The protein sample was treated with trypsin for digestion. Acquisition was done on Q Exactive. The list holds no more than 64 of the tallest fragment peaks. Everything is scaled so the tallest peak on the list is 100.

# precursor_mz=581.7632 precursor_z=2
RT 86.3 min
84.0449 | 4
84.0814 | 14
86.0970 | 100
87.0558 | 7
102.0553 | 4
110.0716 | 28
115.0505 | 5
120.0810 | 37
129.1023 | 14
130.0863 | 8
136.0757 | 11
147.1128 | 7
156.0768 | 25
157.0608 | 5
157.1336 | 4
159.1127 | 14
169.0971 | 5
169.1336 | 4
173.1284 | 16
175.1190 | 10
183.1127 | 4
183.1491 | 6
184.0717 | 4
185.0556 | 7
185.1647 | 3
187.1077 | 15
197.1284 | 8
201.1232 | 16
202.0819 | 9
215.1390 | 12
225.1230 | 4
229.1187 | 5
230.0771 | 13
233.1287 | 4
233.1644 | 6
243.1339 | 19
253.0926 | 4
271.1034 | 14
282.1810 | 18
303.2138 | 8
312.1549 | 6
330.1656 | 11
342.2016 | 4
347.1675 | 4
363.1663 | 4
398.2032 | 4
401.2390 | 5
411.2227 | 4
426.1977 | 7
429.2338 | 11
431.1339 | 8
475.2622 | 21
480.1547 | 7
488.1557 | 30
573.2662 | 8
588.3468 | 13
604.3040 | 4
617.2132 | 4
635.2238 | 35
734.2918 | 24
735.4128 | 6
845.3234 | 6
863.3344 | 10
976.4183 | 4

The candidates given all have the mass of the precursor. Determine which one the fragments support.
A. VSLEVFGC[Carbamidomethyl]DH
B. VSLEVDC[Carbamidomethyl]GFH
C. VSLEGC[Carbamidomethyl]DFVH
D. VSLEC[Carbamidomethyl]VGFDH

It's A: VSLEVFGC[Carbamidomethyl]DH. Totals of matched b and y ions: 10 for A, 7 for B, 6 for C and 7 for D.

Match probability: 99%
Ions assigned: 84.0449 -> imm E-H2O; 86.0970 -> imm L/I; 102.0553 -> imm E; 110.0716 -> imm H; 120.0810 -> imm F; 156.0768 -> y1+; 159.1127 -> a2+; 169.0971 -> b2-H2O+; 173.1284 -> internal SL-CO; 183.1127 -> internal SL-H2O; 187.1077 -> b2+; 201.1232 -> internal SL; 215.1390 -> internal LE-CO; 225.1230 -> internal LE-H2O; 229.1187 -> internal EV; 243.1339 -> internal LE; 253.0926 -> y2-H2O+; 271.1034 -> y2+; 282.1810 -> b3-H2O+; 312.1549 -> internal SLE-H2O; 330.1656 -> internal SLE; 342.2016 -> internal LEV; 401.2390 -> a4+; 411.2227 -> b4-H2O+; 429.2338 -> b4+; 431.1339 -> y3+; 480.1547 -> internal FGC[Carbamidomethyl]D; 488.1557 -> y4+; 617.2132 -> y5-H2O+; 635.2238 -> y5+; 734.2918 -> y6+; 845.3234 -> y7-H2O+; 863.3344 -> y7+; 976.4183 -> y8+